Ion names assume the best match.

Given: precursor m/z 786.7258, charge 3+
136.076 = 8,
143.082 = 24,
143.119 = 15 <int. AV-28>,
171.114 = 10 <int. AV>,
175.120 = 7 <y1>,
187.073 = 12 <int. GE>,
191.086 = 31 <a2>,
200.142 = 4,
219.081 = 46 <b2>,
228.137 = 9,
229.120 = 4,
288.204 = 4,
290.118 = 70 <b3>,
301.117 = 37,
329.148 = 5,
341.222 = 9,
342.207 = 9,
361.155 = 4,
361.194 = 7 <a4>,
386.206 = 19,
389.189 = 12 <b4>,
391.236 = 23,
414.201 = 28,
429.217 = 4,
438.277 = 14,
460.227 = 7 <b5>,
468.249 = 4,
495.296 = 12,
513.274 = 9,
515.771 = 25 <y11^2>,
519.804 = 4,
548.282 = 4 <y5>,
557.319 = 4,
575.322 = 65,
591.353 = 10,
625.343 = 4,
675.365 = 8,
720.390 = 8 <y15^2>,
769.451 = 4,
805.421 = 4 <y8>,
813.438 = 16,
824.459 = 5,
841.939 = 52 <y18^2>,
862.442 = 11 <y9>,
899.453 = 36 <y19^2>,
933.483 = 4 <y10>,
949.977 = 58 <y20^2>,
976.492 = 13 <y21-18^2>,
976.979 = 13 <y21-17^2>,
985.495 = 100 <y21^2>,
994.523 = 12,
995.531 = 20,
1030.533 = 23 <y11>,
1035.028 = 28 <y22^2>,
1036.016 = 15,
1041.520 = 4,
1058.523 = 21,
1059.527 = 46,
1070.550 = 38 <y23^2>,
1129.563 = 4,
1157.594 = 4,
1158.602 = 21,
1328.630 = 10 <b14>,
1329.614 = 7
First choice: SMAVATDGGERPGVPAGSGLSASQR
Match confidence: very strong, 99%
Explained intensity: 56%; Cleavages seen: 13 of 24; Protein match: Guided entry of tail-anchored proteins factor CAMLG (CAMLG, P49069); Residues: 3-27; Neutral mass: 2357.156 Da

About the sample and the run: Species of origin: Homo sapiens. Sample details: method: Q Exactive, LC-MS/MS. Dissociation method: HCD.